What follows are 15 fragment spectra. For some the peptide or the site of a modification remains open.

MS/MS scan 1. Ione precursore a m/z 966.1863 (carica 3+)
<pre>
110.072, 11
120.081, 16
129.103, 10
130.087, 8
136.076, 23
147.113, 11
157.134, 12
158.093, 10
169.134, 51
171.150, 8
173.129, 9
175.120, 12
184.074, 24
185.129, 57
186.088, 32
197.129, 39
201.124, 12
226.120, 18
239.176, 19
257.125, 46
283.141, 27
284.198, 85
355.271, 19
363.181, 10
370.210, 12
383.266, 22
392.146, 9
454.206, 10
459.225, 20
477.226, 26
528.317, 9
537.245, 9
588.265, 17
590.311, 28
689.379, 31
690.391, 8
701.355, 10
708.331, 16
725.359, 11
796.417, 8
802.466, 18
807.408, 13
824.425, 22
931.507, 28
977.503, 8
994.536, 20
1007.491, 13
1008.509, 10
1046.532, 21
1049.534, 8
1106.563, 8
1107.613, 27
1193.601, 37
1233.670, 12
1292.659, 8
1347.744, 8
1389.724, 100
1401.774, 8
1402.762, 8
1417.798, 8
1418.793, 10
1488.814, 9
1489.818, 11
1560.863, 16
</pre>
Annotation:
175.12 y1 +R
363.18 y3 +MG
477.23 y4 +N
590.31 y5 +L
689.38 y6 +V
802.47 y7 +I
931.51 y8 +E
1046.53 y9 +D
1193.60 y10 +F
1292.66 y11 +V
1389.72 y12 +P
185.13 b2 +LA
284.20 b3 +V
383.27 b4 +V
994.54 b11
1107.61 b12 +L
158.09 y1-17
977.50 b11-17
1489.82 b17-17
157.13 a2
355.27 a4
169.13 VP-28 internal
186.09 QG internal
197.13 VP internal
226.12 PQ internal
283.14 PQG internal
392.15 FDE internal
454.21 PQGGN internal
459.23 PVFD internal
588.27 PVFDE internal
701.36 PVFDEI internal
120.08 imm(F)
Peptide: LAVVPQGGNTGLVGGSVPVFDEIVLNMGR at M+1, probability 99%
Mods: none; Elemental formula: C128H211N35O39S; Calculated monoisotopic mass: 2894.5324 Da

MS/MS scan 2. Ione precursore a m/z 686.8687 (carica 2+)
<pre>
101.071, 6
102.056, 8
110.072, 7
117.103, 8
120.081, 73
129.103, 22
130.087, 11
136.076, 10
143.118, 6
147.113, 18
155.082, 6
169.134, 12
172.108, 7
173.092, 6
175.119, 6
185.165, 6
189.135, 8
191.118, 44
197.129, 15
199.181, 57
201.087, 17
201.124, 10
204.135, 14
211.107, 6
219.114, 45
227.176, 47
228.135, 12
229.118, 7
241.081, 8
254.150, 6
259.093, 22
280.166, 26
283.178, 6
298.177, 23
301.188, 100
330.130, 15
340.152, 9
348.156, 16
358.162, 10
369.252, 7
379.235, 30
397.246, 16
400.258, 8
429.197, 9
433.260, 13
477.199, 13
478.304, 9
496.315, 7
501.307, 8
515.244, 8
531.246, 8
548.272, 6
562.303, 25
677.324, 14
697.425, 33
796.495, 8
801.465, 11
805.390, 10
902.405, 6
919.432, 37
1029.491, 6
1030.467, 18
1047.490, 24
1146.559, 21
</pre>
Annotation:
189.14 y1 +R[+14.0157]
433.26 y3 +MI
562.30 y4 +E
677.32 y5 +D
805.39 y6 +Q
919.43 y7 +N
1047.49 y8 +Q
1146.56 y9 +V
227.18 b2 +LL
172.11 y1-17
902.41 y7-17
1030.47 y8-17
515.24 y8-18^2
199.18 a2
101.07 imm(Q)
102.06 imm(E)
Peptide: LLVQNQDEMIR[+14.0157], probability 80%; alternatively LLVQNQDE[+14.0157]MIR, probability 5%
Too few site-determining ions to place the modification firmly.

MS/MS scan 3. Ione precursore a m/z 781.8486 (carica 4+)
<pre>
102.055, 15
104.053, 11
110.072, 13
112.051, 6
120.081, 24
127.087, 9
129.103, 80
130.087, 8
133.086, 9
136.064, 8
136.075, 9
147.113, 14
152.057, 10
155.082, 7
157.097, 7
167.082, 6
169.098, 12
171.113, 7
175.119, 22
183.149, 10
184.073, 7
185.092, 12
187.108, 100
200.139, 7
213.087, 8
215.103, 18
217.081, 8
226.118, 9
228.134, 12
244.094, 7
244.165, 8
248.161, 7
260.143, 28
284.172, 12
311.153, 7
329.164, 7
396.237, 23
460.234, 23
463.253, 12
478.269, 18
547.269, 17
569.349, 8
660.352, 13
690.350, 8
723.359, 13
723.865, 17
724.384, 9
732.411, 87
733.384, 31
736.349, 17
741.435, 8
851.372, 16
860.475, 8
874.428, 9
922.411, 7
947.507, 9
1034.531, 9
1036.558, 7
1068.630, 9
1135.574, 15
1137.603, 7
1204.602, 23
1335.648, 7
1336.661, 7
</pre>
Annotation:
147.11 y1 +K
248.16 y2 +T
463.25 y4 +SQ
736.35 y7 +GSE
851.37 y8 +D
922.41 y9 +A
129.10 y1-18
130.09 y1-17
102.06 imm(E)
104.05 imm(M)
110.07 imm(H)
Peptide: VPSRVPS[+79.9663]SVGEEGDHTMINEADGSESQTK at M+1, probability 20%; alternatively VPSRVPSS[+79.9663]VGEEGDHTMINEADGSESQTK at M+1, probability 15%; alternatively VPS[+79.9663]RVPSSVGEEGDHTMINEADGSESQTK at M+1, probability 10%; alternatively VPSRVPSSVGEEGDHT[+79.9663]MINEADGSESQTK at M+1, probability 10%; alternatively anything else, probability 45%
Too few site-determining ions to place the modification firmly.

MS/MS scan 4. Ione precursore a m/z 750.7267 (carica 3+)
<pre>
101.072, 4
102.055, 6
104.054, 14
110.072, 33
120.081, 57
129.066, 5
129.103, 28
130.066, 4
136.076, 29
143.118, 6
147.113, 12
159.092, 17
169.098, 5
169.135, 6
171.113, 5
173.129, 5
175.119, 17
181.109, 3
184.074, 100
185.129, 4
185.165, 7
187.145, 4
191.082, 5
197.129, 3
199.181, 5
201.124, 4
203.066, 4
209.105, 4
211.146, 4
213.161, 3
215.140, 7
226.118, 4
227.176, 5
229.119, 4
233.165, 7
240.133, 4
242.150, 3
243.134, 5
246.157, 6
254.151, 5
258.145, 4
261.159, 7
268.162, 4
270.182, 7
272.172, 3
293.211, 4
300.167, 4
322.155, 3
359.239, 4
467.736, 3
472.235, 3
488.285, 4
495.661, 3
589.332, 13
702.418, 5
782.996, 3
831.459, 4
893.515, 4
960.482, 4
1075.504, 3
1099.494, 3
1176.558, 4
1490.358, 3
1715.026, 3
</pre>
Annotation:
175.12 y1 +R
246.16 y2 +A
359.24 y3 +L
488.29 y4 +E
589.33 y5 +T
702.42 y6 +L
831.46 y7 +E
1176.56 y10 +TDE
203.07 b2 +SD
472.24 y8-17^2
102.06 imm(E)
120.08 imm(F)
Peptide: SDLFGLLDVLTDEELTELAR at M+1, probability 98%
Mods: none; Elemental formula: C99H161N23O36; Calculated monoisotopic mass: 2248.1475 Da

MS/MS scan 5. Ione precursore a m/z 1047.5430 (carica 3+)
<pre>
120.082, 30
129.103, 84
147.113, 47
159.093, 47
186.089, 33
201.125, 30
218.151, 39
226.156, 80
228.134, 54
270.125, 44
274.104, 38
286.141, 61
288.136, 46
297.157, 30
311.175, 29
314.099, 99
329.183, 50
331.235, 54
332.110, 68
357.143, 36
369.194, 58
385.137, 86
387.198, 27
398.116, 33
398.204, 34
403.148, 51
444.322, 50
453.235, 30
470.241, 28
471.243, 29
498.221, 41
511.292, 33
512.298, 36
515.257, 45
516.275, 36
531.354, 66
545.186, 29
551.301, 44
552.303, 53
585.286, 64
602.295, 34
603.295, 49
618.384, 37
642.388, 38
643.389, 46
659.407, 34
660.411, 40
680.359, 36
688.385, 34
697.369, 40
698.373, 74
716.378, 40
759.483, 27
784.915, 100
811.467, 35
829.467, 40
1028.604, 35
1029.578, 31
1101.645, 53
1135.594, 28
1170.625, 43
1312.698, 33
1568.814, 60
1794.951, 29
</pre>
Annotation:
147.11 y1 +K
618.38 y6
1568.81 y15
784.92 y15^2
1170.63 y22^2
1312.70 y25^2 +GQV
332.11 b3 +ESD
403.15 b4 +A
129.10 y1-18
716.38 y7-17
314.10 b3-18
385.14 b4-18
498.22 b5-18
274.10 SDA internal
120.08 imm(F)
Peptide: ESDALGQVATFNLPKPPKSPEEADLASSLK at M+1, probability 60%; alternatively anything else, probability 40%

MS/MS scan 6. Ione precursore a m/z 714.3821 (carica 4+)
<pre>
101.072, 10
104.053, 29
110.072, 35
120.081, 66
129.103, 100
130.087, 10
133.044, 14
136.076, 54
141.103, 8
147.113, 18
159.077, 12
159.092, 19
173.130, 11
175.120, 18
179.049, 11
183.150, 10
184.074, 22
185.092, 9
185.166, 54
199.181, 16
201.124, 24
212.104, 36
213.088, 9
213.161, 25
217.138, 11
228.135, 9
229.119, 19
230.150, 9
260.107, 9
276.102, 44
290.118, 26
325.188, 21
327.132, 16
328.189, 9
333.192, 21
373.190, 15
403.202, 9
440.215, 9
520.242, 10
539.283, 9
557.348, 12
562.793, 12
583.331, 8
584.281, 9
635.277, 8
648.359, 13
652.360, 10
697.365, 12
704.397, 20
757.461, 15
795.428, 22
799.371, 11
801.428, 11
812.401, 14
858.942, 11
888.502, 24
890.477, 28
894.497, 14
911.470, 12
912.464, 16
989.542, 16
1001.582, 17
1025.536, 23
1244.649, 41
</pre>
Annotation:
147.11 y1 +K
333.19 y2 +W
583.33 y4 +HL
1244.65 y11
801.43 y15^2
858.94 y16^2 +D
648.36 y18^3 +LI
213.16 b2 +VL
328.19 b3 +D
539.28 b5 +PN
652.36 b6 +I
812.40 b7 +C[+57.0215]
911.47 b8 +V
129.10 y1-18
130.09 y1-17
185.17 a2
212.10 PGG internal
325.19 PNI internal
327.13 DPN internal
373.19 IC[+57.0215]V internal
440.22 LDPN internal
110.07 imm(H)
133.04 imm(C(cam))
136.08 imm(Y)
159.09 imm(W)
Peptide: VLDPNIC[+57.0215]VLIDAGTKPGGSSIYHLWK at M+1, probability 90%
Mods: carbamidomethylation on C7; Elemental formula: C130H205N33O37S; Calculated monoisotopic mass: 2852.4895 Da

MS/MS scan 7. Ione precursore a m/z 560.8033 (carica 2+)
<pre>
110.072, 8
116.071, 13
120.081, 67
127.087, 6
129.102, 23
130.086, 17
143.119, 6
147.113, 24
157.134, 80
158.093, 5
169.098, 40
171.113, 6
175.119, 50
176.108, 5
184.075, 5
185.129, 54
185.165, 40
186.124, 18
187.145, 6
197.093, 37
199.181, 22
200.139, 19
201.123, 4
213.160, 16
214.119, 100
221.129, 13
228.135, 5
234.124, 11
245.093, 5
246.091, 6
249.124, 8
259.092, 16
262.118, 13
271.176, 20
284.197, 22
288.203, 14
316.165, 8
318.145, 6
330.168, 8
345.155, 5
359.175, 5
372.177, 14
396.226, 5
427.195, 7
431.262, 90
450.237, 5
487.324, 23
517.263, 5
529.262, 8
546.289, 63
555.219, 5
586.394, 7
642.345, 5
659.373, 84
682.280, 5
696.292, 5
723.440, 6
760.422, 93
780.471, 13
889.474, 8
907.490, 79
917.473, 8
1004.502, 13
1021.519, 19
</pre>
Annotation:
175.12 y1 +R
288.20 y2 +I
431.26 y3 +E[+14.0157]
546.29 y4 +D
659.37 y5 +I
760.42 y6 +T
907.49 y7 +F
214.12 b2 +VN
158.09 y1-17
271.18 y2-17
529.26 y4-17
642.35 y5-17
889.47 y7-18
1004.50 y8-17
197.09 b2-17
186.12 a2
221.13 FT-28 internal
234.12 NF-28 internal
249.12 FT internal
259.09 DE[+14.0157] internal
262.12 NF internal
330.17 TID internal
372.18 IDE[+14.0157] internal
120.08 imm(F)
Peptide: VNFTIDE[+14.0157]IR, probability 90%
Mods: methylation on E7; Elemental formula: C50H81N13O16; Calculated monoisotopic mass: 1119.5924 Da

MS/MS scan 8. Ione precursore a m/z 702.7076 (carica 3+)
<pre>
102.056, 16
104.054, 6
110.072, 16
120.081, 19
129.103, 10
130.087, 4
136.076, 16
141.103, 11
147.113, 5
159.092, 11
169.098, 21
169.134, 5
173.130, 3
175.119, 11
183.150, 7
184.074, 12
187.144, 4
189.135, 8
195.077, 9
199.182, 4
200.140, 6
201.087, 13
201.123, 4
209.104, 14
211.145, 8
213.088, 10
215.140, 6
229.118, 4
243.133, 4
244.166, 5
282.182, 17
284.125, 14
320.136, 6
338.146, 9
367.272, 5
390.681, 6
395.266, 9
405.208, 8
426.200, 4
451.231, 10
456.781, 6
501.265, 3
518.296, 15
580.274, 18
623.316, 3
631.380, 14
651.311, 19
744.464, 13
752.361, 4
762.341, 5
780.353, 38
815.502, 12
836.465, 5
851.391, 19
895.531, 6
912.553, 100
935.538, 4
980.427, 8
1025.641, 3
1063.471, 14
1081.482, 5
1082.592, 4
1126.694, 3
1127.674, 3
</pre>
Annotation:
175.12 y1 +R
405.21 y3 +SE[+14.0157]
518.30 y4 +L
631.38 y5 +L
744.46 y6 +L
815.50 y7 +A
912.55 y8 +P
456.78 y8^2
1025.64 y9 +L
1126.69 y10 +T
209.10 b2 +HA
338.15 b3 +E
451.23 b4 +L
580.27 b5 +E
651.31 b6 +A
780.35 b7 +E
390.68 b7^2
851.39 b8 +A
426.20 b8^2
980.43 b9 +E
1081.48 b10 +T
501.27 y4-17
895.53 y8-17
320.14 b3-18
762.34 b7-18
1063.47 b10-18
623.32 a6
752.36 a7
141.10 PA-28 internal
169.10 PA internal
173.13 LS-28 internal
183.15 LP-28 internal
187.14 TL-28 internal
201.09 AE internal
201.12 LS internal
211.15 LP internal
215.14 TL internal
243.13 EL internal
282.18 LPA internal
395.27 LPAL internal
102.06 imm(E)
110.07 imm(H)
Peptide: HAELEAEAETLPALLLSE[+14.0157]R, probability 80%; alternatively HAELEAEAETLPALLLSER[+14.0157], probability 5%
Too few site-determining ions to place the modification firmly.

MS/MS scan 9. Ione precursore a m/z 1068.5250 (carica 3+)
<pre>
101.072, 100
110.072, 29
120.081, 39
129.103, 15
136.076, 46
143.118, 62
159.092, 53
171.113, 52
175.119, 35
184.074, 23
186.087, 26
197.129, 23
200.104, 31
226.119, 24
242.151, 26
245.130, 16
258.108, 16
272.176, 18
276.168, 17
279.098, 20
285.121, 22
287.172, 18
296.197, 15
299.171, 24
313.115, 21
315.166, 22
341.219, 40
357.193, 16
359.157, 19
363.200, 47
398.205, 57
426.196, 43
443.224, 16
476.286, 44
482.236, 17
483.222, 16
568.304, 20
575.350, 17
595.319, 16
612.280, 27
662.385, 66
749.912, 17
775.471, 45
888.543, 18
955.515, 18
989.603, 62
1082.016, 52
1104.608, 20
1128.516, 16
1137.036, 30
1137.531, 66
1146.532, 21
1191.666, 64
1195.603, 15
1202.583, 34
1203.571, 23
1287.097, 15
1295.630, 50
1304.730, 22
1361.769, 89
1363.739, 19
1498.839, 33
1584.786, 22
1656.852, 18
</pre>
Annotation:
175.12 y1 +R
276.17 y2 +T
363.20 y3 +S
476.29 y4 +L
575.35 y5 +V
662.39 y6 +S
775.47 y7 +L
888.54 y8 +L
989.60 y9 +T
1104.61 y10 +D
1191.67 y11 +S
1304.73 y12 +L
1361.77 y13 +G
1498.84 y14 +H
749.91 y14^2
1082.02 y20^2
1202.58 y22^2 +LQ
1295.63 y23^2 +W
171.11 b2 +VA
299.17 b3 +Q
443.22 b5 +GS
1137.04 y21-18^2
1137.53 y21-17^2
1287.10 y23-17^2
426.20 b5-17
482.24 b6-18
483.22 b6-17
595.32 b7-18
143.12 a2
186.09 QG internal
200.10 AQ internal
242.15 LQ internal
315.17 GSGI internal
357.19 GIW internal
101.07 imm(Q)
110.07 imm(H)
159.09 imm(W)
Peptide: VAQGSGIWLQGC[+57.0215]C[+57.0215]EGTHGLSDTLLSVLSTR at M+1, probability 99%
Mods: carbamidomethylation on C12 and carbamidomethylation on C13; Elemental formula: C135H220N40O46S2; Calculated monoisotopic mass: 3201.5547 Da

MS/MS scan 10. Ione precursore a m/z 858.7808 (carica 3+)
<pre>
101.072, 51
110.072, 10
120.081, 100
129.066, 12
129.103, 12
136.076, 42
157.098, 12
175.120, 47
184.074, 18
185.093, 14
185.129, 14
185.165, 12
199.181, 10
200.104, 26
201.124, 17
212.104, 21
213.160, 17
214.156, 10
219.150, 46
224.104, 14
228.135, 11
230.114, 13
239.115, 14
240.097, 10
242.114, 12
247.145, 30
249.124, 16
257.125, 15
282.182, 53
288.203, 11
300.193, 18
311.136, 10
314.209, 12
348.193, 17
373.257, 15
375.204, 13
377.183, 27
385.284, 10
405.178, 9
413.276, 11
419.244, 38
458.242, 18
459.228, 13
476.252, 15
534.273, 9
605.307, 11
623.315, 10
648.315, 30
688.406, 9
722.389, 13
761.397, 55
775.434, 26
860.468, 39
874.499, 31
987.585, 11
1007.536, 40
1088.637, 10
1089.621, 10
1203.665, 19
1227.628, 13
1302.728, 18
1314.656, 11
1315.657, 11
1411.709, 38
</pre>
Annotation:
175.12 y1 +R
288.20 y2 +L
419.24 y3 +M
534.27 y4 +D
648.32 y5 +N
761.40 y6 +L
860.47 y7 +V
1007.54 y8 +F
1227.63 y10 +GY
1314.66 y11 +S
1411.71 y12 +P
247.15 b2 +FV
375.20 b3 +Q
476.25 b4 +T
623.32 b5 +F
722.39 b6 +V
458.24 b4-18
459.23 b4-17
605.31 b5-18
219.15 a2
157.10 PS-28 internal
185.09 PS internal
185.13 LA internal
185.17 VL-28 internal
200.10 AQ internal
212.10 QT-18 internal
213.16 VL internal
224.10 PSG-18 internal
228.14 VQ internal
230.11 QT internal
242.11 PSG internal
249.12 TF internal
257.13 QQ internal
348.19 TFV internal
377.18 QTF internal
405.18 PSGY internal
101.07 imm(Q)
120.08 imm(F)
136.08 imm(Y)
1315.66 y11 13C
Peptide: FVQTFVLAQQPSGYFVLNDMLR at M+1, probability 98%
Mods: none; Elemental formula: C120H181N29O32S; Calculated monoisotopic mass: 2572.3148 Da

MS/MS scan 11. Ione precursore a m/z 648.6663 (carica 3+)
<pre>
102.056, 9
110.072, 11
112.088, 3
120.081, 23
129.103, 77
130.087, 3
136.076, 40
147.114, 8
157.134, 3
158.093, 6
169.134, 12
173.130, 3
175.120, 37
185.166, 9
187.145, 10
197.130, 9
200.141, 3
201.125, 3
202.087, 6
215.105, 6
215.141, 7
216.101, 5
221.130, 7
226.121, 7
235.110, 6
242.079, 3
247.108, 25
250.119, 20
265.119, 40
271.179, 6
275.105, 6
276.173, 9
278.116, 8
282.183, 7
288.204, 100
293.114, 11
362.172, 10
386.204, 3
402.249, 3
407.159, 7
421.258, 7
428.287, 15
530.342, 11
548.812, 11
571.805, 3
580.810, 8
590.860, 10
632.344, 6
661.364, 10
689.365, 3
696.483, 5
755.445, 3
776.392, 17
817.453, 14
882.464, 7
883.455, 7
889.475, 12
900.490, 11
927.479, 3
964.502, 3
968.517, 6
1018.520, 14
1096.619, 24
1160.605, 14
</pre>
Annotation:
147.11 y1 +K
530.34 y4 +LNR
817.45 y7 +GTE
964.50 y8 +M[+15.9949]
1160.61 y10 +PV
580.81 y10^2
293.11 b2 +EY
129.10 y1-18
130.09 y1-17
900.49 y8-64
1096.62 y10-64
548.81 y10-64^2
571.81 y10-18^2
275.11 b2-18
102.06 a1
265.12 a2
362.17 VDF internal
112.09 imm(R-17)
120.08 imm(F)
136.08 imm(Y)
Peptide: EYVDFKPVM[+15.9949]GTELNRK at M+2, probability 80%; alternatively anything else, probability 20%

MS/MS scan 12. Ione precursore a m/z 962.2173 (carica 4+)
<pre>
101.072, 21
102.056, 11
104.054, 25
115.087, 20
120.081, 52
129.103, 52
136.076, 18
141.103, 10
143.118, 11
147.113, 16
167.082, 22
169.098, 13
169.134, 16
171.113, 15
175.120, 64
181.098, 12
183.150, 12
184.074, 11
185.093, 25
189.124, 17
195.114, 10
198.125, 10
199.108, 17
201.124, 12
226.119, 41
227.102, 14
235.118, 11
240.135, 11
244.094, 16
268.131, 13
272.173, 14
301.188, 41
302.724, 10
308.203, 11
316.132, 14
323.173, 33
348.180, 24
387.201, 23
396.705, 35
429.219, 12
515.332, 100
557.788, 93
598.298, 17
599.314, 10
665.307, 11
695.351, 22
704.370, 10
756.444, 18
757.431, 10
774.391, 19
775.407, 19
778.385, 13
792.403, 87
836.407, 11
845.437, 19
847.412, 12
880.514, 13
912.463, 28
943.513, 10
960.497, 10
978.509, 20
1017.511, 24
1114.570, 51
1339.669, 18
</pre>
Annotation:
175.12 y1 +R
387.20 y3 +PD
598.30 y5 +PN
695.35 y6 +P
348.18 y6^2
792.40 y7 +P
396.71 y7^2
1017.51 y9 +PQ
1114.57 y10 +P
557.79 y10^2
1339.67 y12 +PQ
184.07 b3^2 +KAS[+79.9663]
665.31 b6 +VAQ
778.39 b7 +I
978.51 b9 +SL
774.39 y7-18
847.41 b8-18
960.50 b9-18
141.10 AP-28 internal
143.12 VA-28 internal
167.08 PS-18 internal
169.10 AP internal
171.11 VA internal
181.10 PT-18 internal
185.09 PS internal
195.11 PP internal
198.13 PQ-28 internal
199.11 PT internal
201.12 IS internal
226.12 PQ internal
323.17 PQP internal
101.07 imm(Q)
104.05 imm(M)
120.08 imm(F)
136.08 imm(Y)
Peptide: KAS[+79.9663]VAQISLPSM[+15.9949]LPTSFSPYTMAPQPPQPPPNPDR at M+2, probability 55%; alternatively KAS[+79.9663]VAQISLPSMLPTSFSPYTM[+15.9949]APQPPQPPPNPDR at M+2, probability 35%
Too few site-determining ions to place the modification firmly.

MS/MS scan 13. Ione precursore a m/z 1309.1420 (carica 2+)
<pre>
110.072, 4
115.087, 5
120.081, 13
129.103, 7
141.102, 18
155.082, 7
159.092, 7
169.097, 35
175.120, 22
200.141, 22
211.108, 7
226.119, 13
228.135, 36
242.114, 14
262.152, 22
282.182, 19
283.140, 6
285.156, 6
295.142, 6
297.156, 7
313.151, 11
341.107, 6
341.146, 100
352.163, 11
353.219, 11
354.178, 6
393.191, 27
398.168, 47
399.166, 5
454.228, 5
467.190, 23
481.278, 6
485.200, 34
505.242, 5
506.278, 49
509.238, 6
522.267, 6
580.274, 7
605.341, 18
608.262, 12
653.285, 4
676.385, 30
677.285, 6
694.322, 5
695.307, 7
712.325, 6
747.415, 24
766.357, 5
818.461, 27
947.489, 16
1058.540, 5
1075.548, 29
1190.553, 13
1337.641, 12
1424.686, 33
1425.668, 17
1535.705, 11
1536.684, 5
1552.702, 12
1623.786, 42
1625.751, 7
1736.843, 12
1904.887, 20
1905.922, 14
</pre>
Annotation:
175.12 y1 +R
262.15 y2 +S
393.19 y3 +M
506.28 y4 +L
605.34 y5 +V
676.39 y6 +A
747.42 y7 +A
818.46 y8 +A
947.49 y9 +E
1075.55 y10 +Q
1337.64 y12 +FD
1424.69 y13 +S
1623.79 y15 +AQ
1736.84 y16 +I
228.14 b2 +NL
712.33 b8
1058.54 y10-17
1535.71 y14-17
211.11 b2-17
297.16 b3-18
354.18 b4-18
522.27 b6-18
580.27 b7-17
694.32 b8-18
695.31 b8-17
200.14 a2
141.10 PA-28 internal
155.08 GP internal
169.10 PA internal
226.12 GPA internal
242.11 SGP internal
282.18 PAI internal
283.14 GPAG internal
313.15 SGPA internal
341.15 PAGD internal
353.22 PAIA internal
481.28 PAIAQ internal
509.24 PAGDPA internal
120.08 imm(F)
Peptide: NLSGPAGDPAIAQSFDQEAAAVLMSR at M+1, probability 99%
Mods: none; Elemental formula: C111H178N32O39S; Calculated monoisotopic mass: 2615.2650 Da

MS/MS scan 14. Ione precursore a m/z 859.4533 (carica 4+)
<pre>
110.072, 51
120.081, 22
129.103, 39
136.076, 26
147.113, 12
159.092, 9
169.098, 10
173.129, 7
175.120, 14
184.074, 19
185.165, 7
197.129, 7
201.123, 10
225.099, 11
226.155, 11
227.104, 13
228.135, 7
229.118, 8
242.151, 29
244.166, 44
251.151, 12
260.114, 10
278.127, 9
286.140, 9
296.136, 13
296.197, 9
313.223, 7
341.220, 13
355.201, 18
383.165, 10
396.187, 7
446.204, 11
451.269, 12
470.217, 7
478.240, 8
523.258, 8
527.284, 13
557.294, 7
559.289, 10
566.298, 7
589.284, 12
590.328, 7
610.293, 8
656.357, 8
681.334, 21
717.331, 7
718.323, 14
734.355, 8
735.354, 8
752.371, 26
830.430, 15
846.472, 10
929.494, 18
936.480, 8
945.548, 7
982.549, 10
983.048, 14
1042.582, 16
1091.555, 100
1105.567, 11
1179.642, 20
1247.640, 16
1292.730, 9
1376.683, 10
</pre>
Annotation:
147.11 y1 +K
244.17 y2 +P
589.28 y5 +SEE
830.43 y7 +LQ
929.49 y8 +V
1042.58 y9 +L
1179.64 y10 +H
590.33 y10^2
1292.73 y11 +I
982.55 y17^2
296.14 b3 +ASH
383.17 b4 +S
610.29 b6 +LN
681.33 b7 +A
752.37 b8 +A
735.35 b14^2
129.10 y1-18
226.16 y2-18
355.20 y3-18
286.14 y5-18^2
278.13 b3-18
478.24 b5-18
734.36 b8-18
169.10 AP internal
173.13 SL-28 internal
201.12 SL internal
225.10 SH internal
227.10 PE internal
228.14 LN internal
242.15 LQ internal
251.15 IH internal
341.22 NLL internal
446.20 PAYN internal
559.29 PAYNL internal
110.07 imm(H)
120.08 imm(F)
136.08 imm(Y)
983.05 y17^2 13C
Peptide: ASHSLNAAPEKDFTPAYNLLIHLVLQSEEPK at M+2, probability 95%; alternatively ASHSLNAAPEKDFTPAYN[+0.9840]LLIHLVLQSEEPK at M+1, probability 5%
Either deamidation, or the instrument picked a heavier isotope.
Mods: none; Elemental formula: C155H242N40O48; Calculated monoisotopic mass: 3431.7725 Da

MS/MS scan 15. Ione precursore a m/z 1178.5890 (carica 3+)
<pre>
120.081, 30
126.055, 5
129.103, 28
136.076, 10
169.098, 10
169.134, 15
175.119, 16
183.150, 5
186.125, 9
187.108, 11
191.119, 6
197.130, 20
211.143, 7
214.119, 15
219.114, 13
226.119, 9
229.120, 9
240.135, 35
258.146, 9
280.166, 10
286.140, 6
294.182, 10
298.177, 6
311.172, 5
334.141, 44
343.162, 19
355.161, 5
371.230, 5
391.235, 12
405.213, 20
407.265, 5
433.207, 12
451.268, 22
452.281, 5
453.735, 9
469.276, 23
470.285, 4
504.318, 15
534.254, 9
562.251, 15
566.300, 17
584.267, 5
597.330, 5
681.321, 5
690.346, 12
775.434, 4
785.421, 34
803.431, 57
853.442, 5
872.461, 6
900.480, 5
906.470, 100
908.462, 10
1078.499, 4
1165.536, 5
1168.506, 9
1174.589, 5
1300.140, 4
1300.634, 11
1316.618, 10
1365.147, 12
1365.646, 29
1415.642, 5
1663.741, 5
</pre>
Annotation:
175.12 y1 +R
451.27 y3 +LY
566.30 y4 +D
681.32 y5 +D
405.21 y6^2 +K
906.47 y7 +P
453.74 y7^2
1078.50 y9 +GD
1165.54 y10 +S
1415.64 y12 +SY
1663.74 y14 +TF
1316.62 y23^2
1365.15 y24^2 +P
219.11 b2 +FA
334.14 b3 +D
433.21 b4 +V
562.25 b5 +E
690.35 b6 +K
803.43 b7 +L
900.48 b8 +P
597.33 b11^2 +PPV
785.42 b7-18
191.12 a2
534.25 a5
775.43 a7
169.13 PV-28 internal
183.15 LP-28 internal
186.13 NV-28 internal
197.13 PV internal
211.14 LP internal
214.12 NV internal
229.12 VE internal
240.14 EK-18 internal
258.15 EK internal
286.14 ADV internal
294.18 PPV internal
371.23 EKL internal
391.24 PPPV internal
407.27 PPVL internal
504.32 PPPVL internal
120.08 imm(F)
136.08 imm(Y)
1365.65 y24^2 13C
Peptide: FADVEKLPPPVLSFDNVTFSYSGDPKDDLYR at M+2, probability 90%; alternatively FADVEKLPPPVLSFDN[+0.9840]VTFSYSGDPKDDLYR at M+1, probability 5%
Either deamidation, or the instrument picked a heavier isotope.
Mods: none; Elemental formula: C163H239N37O51; Calculated monoisotopic mass: 3530.7246 Da

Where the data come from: The sample material stems from Neurospora crassa. Enzyme used for proteolysis: trypsin. The spectra were recorded on Q Exactive.